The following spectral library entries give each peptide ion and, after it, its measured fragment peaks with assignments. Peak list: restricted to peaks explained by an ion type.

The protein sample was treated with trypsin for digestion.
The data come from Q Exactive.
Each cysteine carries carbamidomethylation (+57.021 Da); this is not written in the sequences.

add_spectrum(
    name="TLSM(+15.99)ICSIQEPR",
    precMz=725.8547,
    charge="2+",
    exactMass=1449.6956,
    ions=[(175.118, 11, "y1"), (187.144, 61, "a2"), (215.139, 18, "b2"), (235.074, 23, "int. SM(+15.99)"), (272.171, 97, "y2"), (284.159, 24, "b3-H2O"), (529.276, 23, "y4"), (729.389, 25, "y6"), (889.419, 100, "y7"), (1002.502, 54, "y8")]
)
ID confidence: 99%

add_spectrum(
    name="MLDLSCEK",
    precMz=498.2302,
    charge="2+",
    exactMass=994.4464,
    ions=[(201.123, 9, "int. LS"), (217.136, 100, "a2"), (229.116, 8, "int. LD"), (245.131, 8, "b2"), (258.146, 6, "y2-H2O"), (276.154, 6, "y2"), (290.082, 7, "int. CE"), (360.161, 8, "b3"), (436.188, 9, "y3"), (523.218, 36, "y4"), (636.301, 41, "y5"), (751.325, 73, "y6"), (864.409, 25, "y7")]
)
ID confidence: 99%

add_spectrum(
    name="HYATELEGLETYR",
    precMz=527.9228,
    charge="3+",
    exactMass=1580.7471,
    ions=[(175.119, 28, "y1"), (301.128, 67, "b2"), (439.228, 76, "y3"), (550.255, 25, "y4-H2O"), (568.273, 100, "y4"), (602.254, 84, "b5"), (715.340, 27, "b6"), (738.373, 99, "y6"), (867.421, 24, "y7")]
)
ID confidence: 99%